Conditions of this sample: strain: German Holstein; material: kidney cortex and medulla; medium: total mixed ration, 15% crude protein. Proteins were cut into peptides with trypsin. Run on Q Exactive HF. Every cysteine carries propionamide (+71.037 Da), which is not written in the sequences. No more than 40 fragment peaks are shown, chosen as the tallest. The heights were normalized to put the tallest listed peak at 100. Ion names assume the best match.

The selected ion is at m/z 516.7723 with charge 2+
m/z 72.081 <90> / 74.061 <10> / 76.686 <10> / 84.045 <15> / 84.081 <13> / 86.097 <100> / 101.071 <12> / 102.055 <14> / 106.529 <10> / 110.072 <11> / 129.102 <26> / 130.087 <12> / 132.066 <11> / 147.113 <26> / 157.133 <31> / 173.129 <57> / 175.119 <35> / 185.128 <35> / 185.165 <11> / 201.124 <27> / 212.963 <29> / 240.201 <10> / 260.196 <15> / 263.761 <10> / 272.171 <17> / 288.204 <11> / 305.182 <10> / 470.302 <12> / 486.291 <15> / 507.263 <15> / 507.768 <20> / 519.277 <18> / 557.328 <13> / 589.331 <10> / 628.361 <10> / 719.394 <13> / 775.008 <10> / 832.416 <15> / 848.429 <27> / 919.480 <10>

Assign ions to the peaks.
y1 147.113, y2 260.196, y4 486.291, y5 557.328, y6 628.361, y8 832.416, b2 201.124, y1-H2O 129.102, y1-NH3 130.087, a1 74.061, a2 173.129, prec-H2O(2+) 507.768, imm. V 72.081, imm. E-H2O 84.045, imm. K-NH3 84.081, imm. L/I 86.097, imm. E 102.055

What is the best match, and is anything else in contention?
TVM[Oxidation]GAAPELK - firm, 99%

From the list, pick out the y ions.
y1, y2, y4, y5, y6 and y8.